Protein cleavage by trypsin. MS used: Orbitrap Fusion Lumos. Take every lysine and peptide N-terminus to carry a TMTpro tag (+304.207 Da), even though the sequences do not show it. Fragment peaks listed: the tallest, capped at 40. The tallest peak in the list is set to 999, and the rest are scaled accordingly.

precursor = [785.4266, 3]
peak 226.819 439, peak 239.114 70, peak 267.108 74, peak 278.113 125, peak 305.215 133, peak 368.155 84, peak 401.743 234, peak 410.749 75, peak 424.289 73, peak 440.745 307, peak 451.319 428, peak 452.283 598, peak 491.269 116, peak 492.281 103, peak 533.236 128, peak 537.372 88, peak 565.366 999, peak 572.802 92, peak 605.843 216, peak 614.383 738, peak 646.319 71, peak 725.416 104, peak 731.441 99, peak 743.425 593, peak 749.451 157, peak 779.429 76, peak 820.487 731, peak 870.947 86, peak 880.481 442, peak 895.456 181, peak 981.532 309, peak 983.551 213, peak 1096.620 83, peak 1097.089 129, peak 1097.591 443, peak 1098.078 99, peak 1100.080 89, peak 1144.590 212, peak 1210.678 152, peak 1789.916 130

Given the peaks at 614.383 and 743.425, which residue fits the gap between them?
Here the gap is 129.042, a match for glutamate (E) with its residue mass of 129.043.

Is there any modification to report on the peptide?
No modifications to list.

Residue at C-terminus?
Lysine, K.

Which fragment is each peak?
y_1 +K 451.319, y_2 +Y 614.383, y_3 +E 743.425, y_4 +H 880.481, y_4++ 440.745, y_5 +T 981.532, y_5++ 491.269, y_6 +Y 1144.590, y_6++ 572.802, y_12 1789.916, y_12++ 895.456, b_1 +F 452.283, b_2 +I 565.366, b_4 +PS 749.451, b_5 +A 820.487, b_6 +Y 983.551, b_7 +N 1097.591, b_8 +L 1210.678, b_12++ 870.947, y_3-H2O 725.416, b_4-H2O 731.441, a_1 424.289, a_2 537.372, precursor-H2O+++ 779.429, int(TH) 239.114, int(HE) 267.108, int(YN) 278.113, int(THE) 368.155, int(PSAYN) 533.236, int(PSAYNL) 646.319, whole tag 305.215

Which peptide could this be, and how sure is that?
{"FIPSAYNLYTHEYK": "99%"}

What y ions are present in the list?
y1, y2, y3, y4, y5, y6 and y12.

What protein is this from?
Alpha/beta hydrolase (Bd0393, Q6MQR7), residues 136 to 149.

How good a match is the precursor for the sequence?
The mass error is -1.0 ppm, as the calculated m/z is 785.4274.